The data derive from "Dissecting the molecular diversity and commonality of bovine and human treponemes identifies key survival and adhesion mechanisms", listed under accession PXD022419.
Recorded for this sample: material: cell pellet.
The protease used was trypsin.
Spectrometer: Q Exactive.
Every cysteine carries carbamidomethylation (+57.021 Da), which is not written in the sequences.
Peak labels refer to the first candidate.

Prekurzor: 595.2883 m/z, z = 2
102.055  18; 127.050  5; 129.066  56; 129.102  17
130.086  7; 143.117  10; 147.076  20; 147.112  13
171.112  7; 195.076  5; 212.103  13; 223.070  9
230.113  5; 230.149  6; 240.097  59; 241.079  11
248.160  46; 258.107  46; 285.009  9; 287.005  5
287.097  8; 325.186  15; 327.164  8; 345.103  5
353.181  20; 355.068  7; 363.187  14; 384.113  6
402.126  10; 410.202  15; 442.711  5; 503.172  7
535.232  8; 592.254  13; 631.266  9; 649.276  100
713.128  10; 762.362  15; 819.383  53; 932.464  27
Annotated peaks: 147.112 y1+ +K, 248.160 y2+ +T, 363.187 y3+ +D, 535.232 y5+ +GD, 592.254 y6+ +G, 649.276 y7+ +G, 762.362 y8+ +I, 819.383 y9+ +G, 932.464 y10+ +I, 258.107 b2+ +EQ, 129.102 y1-H2O+, 130.086 y1-NH3+, 230.149 y2-H2O+, 631.266 y7-H2O+, 240.097 b2-H2O+, 241.079 b2-NH3+, 353.181 b3-H2O+, 102.055 a1+, 230.113 a2+, 143.117 int IG-CO, 171.112 int IG, 287.097 int GGGD, 345.103 int GGDD
Top hit: EQIGIGGGDDTK, firm, 99%
Chemical formula: C48H80N14O21
Mass error: -0.2 ppm
Intensity explained: 72%
Protein: Lipoprotein (HMPREF9195_01319, A0AA87NMA6)
Precursor neutral mass: 1188.562 Da